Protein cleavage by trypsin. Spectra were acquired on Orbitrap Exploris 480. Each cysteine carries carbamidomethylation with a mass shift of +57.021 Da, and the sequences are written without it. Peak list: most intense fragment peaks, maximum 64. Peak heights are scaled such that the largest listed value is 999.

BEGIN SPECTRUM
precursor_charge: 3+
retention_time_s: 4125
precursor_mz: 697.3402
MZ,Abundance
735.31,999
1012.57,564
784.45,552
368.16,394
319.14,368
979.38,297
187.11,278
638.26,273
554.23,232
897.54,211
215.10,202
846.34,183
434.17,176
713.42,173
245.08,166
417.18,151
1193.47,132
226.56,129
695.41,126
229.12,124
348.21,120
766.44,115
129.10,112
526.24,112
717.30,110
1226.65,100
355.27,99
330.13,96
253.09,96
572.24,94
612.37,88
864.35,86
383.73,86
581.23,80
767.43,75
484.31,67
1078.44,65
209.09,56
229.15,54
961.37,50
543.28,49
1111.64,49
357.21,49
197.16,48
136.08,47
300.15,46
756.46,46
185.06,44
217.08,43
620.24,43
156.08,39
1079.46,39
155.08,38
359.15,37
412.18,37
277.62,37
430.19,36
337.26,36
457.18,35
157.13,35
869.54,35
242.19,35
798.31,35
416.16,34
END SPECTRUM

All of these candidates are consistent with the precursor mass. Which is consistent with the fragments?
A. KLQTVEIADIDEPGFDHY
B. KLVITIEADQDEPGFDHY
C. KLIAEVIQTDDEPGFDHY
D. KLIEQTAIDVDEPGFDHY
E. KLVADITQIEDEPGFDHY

KLIEQTAIDVDEPGFDHY, candidate D. b and y ions matched to peaks: 11 for A, 11 for B, 12 for C, 21 for D and 11 for E.

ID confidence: 99%
Fragment assignments: 319.14 = y_2 | 434.17 = y_3 | 581.23 = y_4 | 638.26 = y_5 | 735.31 = y_6 | 368.16 = y_6++ | 864.35 = y_7 | 979.38 = y_8 | 1078.44 = y_9 | 1193.47 = y_10 | 242.19 = b_2 | 355.27 = b_3 | 484.31 = b_4 | 612.37 = b_5 | 713.42 = b_6 | 357.21 = b_6++ | 784.45 = b_7 | 897.54 = b_8 | 1012.57 = b_9 | 1111.64 = b_10 | 1226.65 = b_11 | 416.16 = y_3-H2O | 620.24 = y_5-H2O | 717.30 = y_6-H2O | 359.15 = y_6-H2O++ | 846.34 = y_7-H2O | 961.37 = y_8-H2O | 337.26 = b_3-H2O | 695.41 = b_6-H2O | 348.21 = b_6-H2O++ | 766.44 = b_7-H2O | 767.43 = b_7-NH3 | 383.73 = b_7-H2O++ | 756.46 = a_7 | 869.54 = a_8 | 155.08 = internal PG | 187.11 = internal DV-CO | 215.10 = internal DV | 217.08 = internal DE-CO | 229.12 = internal ID | 245.08 = internal DE | 253.09 = internal DH | 300.15 = internal AID | 330.13 = internal DVD | 417.18 = internal PGFD | 430.19 = internal EQTA | 457.18 = internal GFDH | 554.23 = internal PGFDH | 136.08 = imm Y